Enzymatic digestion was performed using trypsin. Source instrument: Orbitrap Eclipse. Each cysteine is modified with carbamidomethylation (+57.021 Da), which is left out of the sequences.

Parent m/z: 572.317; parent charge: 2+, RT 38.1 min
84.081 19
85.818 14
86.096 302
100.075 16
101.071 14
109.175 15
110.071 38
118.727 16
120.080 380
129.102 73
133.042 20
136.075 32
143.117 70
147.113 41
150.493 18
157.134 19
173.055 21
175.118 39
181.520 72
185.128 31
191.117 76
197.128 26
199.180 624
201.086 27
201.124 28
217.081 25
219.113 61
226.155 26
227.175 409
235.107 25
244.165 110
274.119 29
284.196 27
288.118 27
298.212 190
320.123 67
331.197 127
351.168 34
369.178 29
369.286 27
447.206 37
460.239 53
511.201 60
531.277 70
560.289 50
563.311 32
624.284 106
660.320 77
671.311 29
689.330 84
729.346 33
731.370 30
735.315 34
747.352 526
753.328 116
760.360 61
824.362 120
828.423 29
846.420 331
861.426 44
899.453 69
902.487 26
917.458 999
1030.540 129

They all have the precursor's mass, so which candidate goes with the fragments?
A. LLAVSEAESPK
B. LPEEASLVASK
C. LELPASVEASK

A, peptide LLAVSEAESPK.

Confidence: firm, 99%
Matched peaks:
immonium K-NH3: 84.081
immonium L/I: 86.096
y(1)-H2O: 129.102
y(1): 147.113
internal LA-CO: 157.134
internal LA: 185.128
a(2): 199.180
internal EA: 201.086
internal SE: 217.081
y(2)-H2O: 226.155
b(2): 227.175
y(2): 244.165
internal LAV: 284.196
internal SEA: 288.118
b(3): 298.212
y(3): 331.197
y(4): 460.239
y(5): 531.277
prec-H2O++: 563.311
y(6): 660.320
y(7)-H2O: 729.346
y(7): 747.352
y(8): 846.420
y(9)-H2O: 899.453
y(9): 917.458
y(10): 1030.540
Likely also present: GDFAELCM[Oxidation]GK, charge 2, m/z 572.24; its peaks: b(2) 173.055, b(3) 320.123, y(3) 351.168, y(4) 511.201, y(5) 624.284, y(6) 753.328, y(7) 824.362